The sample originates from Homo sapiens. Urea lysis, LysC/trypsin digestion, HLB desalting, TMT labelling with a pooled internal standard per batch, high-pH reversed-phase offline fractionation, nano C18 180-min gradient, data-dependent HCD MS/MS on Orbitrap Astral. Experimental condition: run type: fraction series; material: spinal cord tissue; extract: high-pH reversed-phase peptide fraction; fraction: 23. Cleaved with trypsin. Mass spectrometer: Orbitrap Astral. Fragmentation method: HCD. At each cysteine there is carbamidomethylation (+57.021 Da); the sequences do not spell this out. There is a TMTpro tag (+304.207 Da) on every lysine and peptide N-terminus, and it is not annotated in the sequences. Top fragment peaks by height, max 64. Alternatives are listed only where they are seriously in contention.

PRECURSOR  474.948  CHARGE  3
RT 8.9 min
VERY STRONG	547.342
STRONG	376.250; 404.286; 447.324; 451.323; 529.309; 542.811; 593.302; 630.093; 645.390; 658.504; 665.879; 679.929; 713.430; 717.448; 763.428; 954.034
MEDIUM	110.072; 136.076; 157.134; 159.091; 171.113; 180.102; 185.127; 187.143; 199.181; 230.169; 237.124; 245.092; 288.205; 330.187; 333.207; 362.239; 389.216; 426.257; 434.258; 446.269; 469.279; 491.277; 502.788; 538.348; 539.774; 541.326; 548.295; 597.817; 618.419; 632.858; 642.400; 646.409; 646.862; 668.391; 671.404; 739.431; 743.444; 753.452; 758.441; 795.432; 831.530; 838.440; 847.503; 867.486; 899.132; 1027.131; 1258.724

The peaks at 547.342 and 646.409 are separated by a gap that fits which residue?
The residue matching the gap of 99.067 is valine (V), residue mass 99.068.

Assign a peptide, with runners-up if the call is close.
ELVALM(ox)SAIR
How sure: 99%

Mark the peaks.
{"y2": 288.205, "y4": 446.269, "y5": 593.302, "y7(2+)": 389.216, "b1": 434.258, "b2": 547.342, "b3": 646.409, "b4": 717.448, "y5-CH4SO": 529.309, "y7-CH4SO": 713.430, "a3": 618.419, "parent-NH3(3+)": 469.279}